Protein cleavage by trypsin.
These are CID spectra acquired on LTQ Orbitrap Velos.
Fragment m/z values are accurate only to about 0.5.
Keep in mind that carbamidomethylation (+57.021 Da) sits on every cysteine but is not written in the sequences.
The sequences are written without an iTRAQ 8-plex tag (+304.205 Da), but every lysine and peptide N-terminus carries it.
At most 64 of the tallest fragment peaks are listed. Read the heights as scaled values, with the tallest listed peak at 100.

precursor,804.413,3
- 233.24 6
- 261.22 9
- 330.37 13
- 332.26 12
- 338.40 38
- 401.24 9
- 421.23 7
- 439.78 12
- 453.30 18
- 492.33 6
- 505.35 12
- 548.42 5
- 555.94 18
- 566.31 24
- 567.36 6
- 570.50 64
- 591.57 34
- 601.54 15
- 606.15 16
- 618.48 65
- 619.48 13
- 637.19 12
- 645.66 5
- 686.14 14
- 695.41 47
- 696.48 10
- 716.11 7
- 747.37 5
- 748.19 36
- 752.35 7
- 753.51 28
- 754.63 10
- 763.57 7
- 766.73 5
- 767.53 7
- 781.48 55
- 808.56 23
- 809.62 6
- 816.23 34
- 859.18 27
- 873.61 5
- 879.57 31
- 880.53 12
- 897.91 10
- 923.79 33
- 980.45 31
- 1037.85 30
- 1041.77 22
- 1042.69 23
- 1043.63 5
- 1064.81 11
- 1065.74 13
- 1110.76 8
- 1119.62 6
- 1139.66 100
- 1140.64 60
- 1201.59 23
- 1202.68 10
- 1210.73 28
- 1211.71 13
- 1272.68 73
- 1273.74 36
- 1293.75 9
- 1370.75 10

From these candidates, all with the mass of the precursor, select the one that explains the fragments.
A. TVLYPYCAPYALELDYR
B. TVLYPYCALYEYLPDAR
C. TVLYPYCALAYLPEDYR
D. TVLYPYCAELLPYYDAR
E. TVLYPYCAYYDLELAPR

Choice A (TVLYPYCAPYALELDYR).

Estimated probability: 99%
Annotation: 338.40: y2, 453.30: y3, 505.35: b2, 548.42: y4-H2O, 566.31: y4, 567.36: y4 M+1, 570.50: y9++, 601.54: b7++ or b3-NH3, 606.15: y10++, 618.48: b3, 619.48: b3 M+1, 637.19: b8++, 686.14: y11++, 695.41: y5, 696.48: y5 M+1, 753.51: a4, 763.57: b4-H2O, 781.48: b4, 808.56: y6, 809.62: y6 M+1, 816.23: y13++, 859.18: b12++, 879.57: y7, 880.53: y7 M+1, 897.91: y14++, 923.79: b13++, 980.45: b14++, 1037.85: b15++, 1041.77: b6, 1042.69: y8, 1043.63: y8 M+1, 1139.66: y9, 1140.64: y9 M+1, 1201.59: b7, 1202.68: b7 M+1, 1210.73: y10, 1211.71: y10 M+1, 1272.68: b8, 1273.74: b8 M+1, 1370.75: y11